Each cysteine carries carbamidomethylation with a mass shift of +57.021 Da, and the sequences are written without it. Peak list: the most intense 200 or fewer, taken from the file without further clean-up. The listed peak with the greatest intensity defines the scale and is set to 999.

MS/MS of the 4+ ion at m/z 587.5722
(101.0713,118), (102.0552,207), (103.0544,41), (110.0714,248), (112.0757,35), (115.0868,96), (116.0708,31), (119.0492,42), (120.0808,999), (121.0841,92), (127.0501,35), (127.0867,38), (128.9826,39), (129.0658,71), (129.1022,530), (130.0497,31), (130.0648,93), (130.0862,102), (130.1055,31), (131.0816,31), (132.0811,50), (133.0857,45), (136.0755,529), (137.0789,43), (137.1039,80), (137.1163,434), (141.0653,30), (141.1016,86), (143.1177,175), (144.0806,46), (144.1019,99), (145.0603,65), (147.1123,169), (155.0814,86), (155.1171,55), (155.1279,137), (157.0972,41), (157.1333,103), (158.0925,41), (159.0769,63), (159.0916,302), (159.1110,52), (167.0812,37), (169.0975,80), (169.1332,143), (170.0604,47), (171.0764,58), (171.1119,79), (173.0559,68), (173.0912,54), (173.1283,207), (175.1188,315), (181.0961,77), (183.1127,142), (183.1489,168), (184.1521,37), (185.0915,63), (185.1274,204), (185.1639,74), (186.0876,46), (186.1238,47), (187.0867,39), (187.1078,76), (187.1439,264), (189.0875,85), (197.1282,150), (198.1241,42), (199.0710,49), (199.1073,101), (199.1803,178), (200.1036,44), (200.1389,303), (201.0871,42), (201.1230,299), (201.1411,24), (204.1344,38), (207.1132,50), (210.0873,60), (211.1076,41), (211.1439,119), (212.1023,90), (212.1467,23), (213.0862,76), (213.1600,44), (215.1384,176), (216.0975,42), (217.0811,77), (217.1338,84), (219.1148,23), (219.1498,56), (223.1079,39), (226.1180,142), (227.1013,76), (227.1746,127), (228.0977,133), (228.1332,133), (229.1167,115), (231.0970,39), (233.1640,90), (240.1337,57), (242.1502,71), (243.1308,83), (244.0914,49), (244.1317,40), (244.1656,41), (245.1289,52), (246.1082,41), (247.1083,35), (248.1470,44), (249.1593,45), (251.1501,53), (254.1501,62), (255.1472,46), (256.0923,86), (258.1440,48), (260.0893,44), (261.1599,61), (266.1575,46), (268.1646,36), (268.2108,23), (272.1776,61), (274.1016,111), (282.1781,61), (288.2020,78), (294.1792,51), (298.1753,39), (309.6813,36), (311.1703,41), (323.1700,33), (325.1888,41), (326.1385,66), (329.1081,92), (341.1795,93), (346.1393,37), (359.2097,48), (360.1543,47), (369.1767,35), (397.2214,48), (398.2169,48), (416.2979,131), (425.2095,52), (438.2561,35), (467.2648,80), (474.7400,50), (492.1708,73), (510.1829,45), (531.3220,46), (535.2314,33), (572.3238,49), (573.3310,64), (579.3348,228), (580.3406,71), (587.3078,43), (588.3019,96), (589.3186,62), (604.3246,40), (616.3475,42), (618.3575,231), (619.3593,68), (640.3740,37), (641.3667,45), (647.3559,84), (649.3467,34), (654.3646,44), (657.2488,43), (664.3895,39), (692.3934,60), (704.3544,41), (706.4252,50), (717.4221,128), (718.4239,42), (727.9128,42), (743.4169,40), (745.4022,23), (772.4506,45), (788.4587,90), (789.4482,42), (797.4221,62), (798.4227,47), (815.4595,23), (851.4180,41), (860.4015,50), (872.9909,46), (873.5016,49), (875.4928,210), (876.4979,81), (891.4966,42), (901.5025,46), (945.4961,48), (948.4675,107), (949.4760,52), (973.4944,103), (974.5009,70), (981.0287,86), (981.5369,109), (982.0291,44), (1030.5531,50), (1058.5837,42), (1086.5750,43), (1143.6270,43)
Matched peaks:
* 102.0552 = immonium E
* 145.0603 = a2
* 158.0925 = y1-NH3
* 173.0559 = b2
* 175.1188 = y1
* 200.1389 = y3-NH3^2
* 246.1082 = a3
* 256.0923 = b3-H2O
* 274.1016 = b3
* 288.2020 = y2
* 309.6813 = y5^2
* 359.2097 = y6^2
* 369.1767 = b4-H2O
* 416.2979 = y3
* 438.2561 = y8^2
* 531.3220 = y4
* 618.3575 = y5
* 619.3593 = y5 M+1
* 654.3646 = y18^3
* 717.4221 = y6
* 718.4239 = y6 M+1
* 788.4587 = y7
* 872.9909 = y16^2
* 875.4928 = y8
* 876.4979 = y8 M+1
* 981.0287 = y18^2
* 981.5369 = y18^2 M+1
Candidate: DGTISEDTIRASLISAVSDKLR
P(correct): 90%
Mass error: +8.8 ppm; Protein: Tumor susceptibility gene 101 protein (TSG101, Q99816)

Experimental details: Sample source (organism): Homo sapiens. The sample: material: breast tumour tissue (FFPE) spiked with super-SILAC mix. The sample was digested using trypsin. Note that fragmentation was by HCD.